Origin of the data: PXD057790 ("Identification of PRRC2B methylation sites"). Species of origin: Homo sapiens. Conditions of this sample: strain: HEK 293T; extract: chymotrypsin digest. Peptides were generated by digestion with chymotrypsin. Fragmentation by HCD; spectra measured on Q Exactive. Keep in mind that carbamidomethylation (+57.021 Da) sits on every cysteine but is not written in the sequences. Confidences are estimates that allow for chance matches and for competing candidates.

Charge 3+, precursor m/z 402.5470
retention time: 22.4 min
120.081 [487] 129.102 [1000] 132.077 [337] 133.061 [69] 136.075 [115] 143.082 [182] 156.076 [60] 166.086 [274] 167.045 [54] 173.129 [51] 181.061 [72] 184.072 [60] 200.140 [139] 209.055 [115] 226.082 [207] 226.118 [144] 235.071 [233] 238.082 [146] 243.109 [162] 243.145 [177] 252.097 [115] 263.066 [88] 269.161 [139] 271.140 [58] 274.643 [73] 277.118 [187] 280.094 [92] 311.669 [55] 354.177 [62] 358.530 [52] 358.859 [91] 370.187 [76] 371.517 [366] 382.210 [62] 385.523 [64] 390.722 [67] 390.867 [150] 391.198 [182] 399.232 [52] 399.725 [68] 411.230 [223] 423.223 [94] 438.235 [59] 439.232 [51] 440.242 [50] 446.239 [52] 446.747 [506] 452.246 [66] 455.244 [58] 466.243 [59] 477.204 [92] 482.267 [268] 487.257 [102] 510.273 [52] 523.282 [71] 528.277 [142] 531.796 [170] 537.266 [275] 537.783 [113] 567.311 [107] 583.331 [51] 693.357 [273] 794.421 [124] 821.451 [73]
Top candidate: NQAAKGVNKEF (prob. 0.99)
Molecular formula: C52H84N16O17
Calculated mass: 1204.6200 Da
Explained intensity: 36%
Backbone bonds with an ion: 7 of 10
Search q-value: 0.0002
Source protein: DnaJ homolog subfamily A member 3, mitochondrial (DNAJA3, Q96EY1)
Organism: Homo sapiens
Order not shown by the fragments: N1-Q2, G6-V7, K9-E10
Fragment annotation: 166.086 y1; 423.223 y3; 537.266 y4; 693.357 y6; 821.451 y7; 411.230 y7(2+); 446.747 y8(2+); 482.267 y9(2+); 243.109 b2; 277.118 y2-18; 438.235 y8-17(2+); 537.783 y10-17(2+); 226.082 b2-17; 271.140 internal QAA; 399.232 internal QAAK; 120.081 imm(F)